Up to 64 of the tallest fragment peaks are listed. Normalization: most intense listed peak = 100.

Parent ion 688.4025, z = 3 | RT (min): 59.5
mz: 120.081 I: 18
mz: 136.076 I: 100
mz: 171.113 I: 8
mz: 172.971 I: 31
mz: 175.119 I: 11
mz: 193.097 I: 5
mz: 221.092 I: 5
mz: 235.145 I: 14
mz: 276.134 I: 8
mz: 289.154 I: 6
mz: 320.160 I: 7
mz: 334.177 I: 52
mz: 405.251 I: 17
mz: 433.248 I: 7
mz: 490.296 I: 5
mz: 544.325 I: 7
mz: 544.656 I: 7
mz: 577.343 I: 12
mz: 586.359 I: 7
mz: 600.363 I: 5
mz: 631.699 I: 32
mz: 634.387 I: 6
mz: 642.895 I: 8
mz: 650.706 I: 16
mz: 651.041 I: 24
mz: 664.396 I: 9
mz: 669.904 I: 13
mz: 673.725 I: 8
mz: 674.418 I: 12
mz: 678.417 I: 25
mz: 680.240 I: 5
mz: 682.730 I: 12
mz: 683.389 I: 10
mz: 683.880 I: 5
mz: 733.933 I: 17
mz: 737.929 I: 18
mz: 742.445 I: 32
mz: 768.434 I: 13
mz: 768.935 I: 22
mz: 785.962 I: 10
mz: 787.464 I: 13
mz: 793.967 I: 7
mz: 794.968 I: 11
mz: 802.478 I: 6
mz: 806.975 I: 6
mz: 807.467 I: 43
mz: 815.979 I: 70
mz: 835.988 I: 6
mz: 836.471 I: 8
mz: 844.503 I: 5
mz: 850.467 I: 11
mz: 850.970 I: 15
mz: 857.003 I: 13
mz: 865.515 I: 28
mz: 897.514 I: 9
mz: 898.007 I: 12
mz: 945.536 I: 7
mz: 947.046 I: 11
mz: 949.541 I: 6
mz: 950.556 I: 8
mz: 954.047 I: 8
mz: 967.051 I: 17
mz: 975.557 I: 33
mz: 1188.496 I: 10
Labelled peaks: 175.12 -> y(1); 586.36 -> y(10) 2+; 642.90 -> y(11) 2+; 678.42 -> y(12) 2+; 742.45 -> y(13) 2+; 815.98 -> y(14) 2+; 865.52 -> y(15) 2+; 577.34 -> y(15) 3+; 947.05 -> y(16) 2+; 631.70 -> y(16) 3+; 975.56 -> y(17) 2+; 650.71 -> y(17) 3+; 171.11 -> b(2); 334.18 -> b(3); 433.25 -> b(4); 634.39 -> y(11)-NH3 2+; 669.90 -> y(12)-NH3 2+; 733.93 -> y(13)-NH3 2+; 806.98 -> y(14)-H2O 2+; 807.47 -> y(14)-NH3 2+; 857.00 -> y(15)-NH3 2+; 967.05 -> y(17)-NH3 2+; 405.25 -> a(4); 682.73 -> precursor-NH3 3+; 193.10 -> int(GY-CO); 221.09 -> int(GY); 276.13 -> int(FQ); 320.16 -> int(GYV); 120.08 -> immonium F; 136.08 -> immonium Y; 651.04 -> y(17) 3+ isotope
Putative peptide: LGYVFQAITLTRQRLAGR (prob. 0.99)
Modified residues: none | Calculated monoisotopic mass: 2062.1800 Da | Organism: Homo sapiens | Measured neutral mass: 2062.186 Da | Residues the ladder does not order: T9-G17

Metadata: The sample was taken from Homo sapiens. Note that fragmentation was by HCD.